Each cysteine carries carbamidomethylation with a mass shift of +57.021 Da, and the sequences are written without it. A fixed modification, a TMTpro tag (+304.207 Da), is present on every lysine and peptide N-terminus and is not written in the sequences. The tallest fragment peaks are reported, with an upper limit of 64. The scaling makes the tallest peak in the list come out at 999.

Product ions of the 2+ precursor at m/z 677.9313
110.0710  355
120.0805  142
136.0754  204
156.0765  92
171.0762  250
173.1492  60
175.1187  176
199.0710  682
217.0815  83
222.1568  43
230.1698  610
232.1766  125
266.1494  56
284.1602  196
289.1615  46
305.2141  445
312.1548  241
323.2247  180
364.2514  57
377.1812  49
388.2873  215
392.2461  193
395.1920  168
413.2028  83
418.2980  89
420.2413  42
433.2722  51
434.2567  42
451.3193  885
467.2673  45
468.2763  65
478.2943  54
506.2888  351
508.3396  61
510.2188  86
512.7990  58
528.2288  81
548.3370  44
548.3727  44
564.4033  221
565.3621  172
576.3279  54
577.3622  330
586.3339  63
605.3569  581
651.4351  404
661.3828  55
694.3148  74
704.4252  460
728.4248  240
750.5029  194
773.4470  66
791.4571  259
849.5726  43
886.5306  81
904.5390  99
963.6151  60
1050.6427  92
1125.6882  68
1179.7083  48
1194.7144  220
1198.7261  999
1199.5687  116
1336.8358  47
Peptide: SNVVSLK
Confidence: firm, 99%
Close rivals: none close
Modifications: only the fixed ones | Matched intensity: 41% | Cleavages seen: 6 of 6 | Species: Mus musculus
Peak annotations:
whole tag	305.2141
a1	364.2514
b1	392.2461
y1	451.3193
a2	478.2943
b2	506.2888
y2	564.4033
a3	577.3622
b3	605.3569
y3	651.4351
b4	704.4252
y4	750.5029
b5-H2O	773.4470
b5	791.4571
y5	849.5726
b6-H2O	886.5306
b6	904.5390
y6	963.6151

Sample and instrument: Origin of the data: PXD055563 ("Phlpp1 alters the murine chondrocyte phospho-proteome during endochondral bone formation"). This one is from Mus musculus. Digested with trypsin. Instrument for these spectra: Orbitrap Fusion Lumos.